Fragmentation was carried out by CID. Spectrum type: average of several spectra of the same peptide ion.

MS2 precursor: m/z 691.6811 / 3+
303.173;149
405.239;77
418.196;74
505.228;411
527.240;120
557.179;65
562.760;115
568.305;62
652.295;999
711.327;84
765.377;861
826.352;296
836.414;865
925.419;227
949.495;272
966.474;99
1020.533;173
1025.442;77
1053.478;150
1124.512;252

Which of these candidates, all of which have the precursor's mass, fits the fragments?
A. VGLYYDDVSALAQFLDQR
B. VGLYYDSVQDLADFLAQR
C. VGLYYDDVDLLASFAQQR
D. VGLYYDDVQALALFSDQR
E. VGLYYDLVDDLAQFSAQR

The peptide is VGLYYDDVQALALFSDQR (D).

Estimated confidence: confident
Labelled peaks: 303.173: y2; 418.196: y3; 505.228: y4; 557.179: int YYDD; 652.295: y5; 711.327: b6; 765.377: y6; 826.352: b7; 836.414: y7; 925.419: b8; 949.495: y8; 1020.533: y9; 1053.478: b9; 1124.512: b10